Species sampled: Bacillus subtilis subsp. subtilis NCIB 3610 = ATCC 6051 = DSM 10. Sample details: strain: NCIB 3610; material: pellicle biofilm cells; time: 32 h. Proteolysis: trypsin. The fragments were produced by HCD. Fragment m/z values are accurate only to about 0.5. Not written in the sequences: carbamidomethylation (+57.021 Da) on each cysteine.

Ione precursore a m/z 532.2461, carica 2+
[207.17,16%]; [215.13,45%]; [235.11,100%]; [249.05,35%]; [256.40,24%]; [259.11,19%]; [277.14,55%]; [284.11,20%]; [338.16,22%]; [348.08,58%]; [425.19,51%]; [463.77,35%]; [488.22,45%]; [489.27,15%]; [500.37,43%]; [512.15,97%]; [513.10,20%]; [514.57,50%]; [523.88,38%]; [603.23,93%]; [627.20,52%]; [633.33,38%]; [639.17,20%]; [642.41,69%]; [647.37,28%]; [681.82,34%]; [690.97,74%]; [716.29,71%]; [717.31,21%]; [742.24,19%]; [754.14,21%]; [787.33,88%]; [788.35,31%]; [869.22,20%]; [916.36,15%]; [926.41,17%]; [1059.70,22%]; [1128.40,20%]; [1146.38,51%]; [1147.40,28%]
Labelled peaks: y5 = 603.23; y7 = 787.33; y6 = 716.29; b3 = 348.08; b2 = 277.14; y4 = 488.22; a2 = 249.05; y7 13C = 788.35; y6 13C = 717.31; b2-H2O = 259.11; y4 13C = 489.27; y8 = 916.36
Proposed peptide: M[Oxidation]EAIDQNAR
P(correct): 0.99
Mods: oxidation on M1
Formula: C41H70N14O17S
Calculated mass: 1062.4764 Da
Precursor mass error: +1.2 ppm
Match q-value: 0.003
Organism: Bacillus subtilis
Observed mass: 1062.478 Da